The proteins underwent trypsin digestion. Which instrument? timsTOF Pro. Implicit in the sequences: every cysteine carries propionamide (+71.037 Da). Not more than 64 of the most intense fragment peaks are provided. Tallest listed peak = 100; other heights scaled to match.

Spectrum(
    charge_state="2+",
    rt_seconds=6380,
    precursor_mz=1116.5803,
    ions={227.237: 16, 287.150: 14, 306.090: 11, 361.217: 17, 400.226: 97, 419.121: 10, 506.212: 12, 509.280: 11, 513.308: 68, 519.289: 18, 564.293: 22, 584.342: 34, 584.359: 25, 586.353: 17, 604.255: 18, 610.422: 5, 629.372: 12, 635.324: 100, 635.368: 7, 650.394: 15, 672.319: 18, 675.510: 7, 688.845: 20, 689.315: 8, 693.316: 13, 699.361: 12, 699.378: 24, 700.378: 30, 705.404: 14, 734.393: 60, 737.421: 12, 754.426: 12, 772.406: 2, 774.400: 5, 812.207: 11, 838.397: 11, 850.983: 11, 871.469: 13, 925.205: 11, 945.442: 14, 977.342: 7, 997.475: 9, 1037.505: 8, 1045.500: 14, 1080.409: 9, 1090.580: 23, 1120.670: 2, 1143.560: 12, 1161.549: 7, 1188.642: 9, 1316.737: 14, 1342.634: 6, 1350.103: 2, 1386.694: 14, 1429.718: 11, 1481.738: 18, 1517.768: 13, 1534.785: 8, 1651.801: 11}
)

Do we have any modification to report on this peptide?
Yes. To report: acetylation on the N-terminus.

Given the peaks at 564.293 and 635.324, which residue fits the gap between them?
The step is 71.031; alanine (A) has residue mass 71.037 and matches it.

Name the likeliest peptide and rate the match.
[Acetyl]-MLLLADMDVVNQLVAGGQFR
Confidence: 99%

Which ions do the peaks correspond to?
635.324: y6
400.226: b3
513.308: b4
734.393: y7
584.342: b5
699.378: b6
564.293: y5
1481.738: b13-NH3
945.442: b8
1143.560: b10
1188.642: y11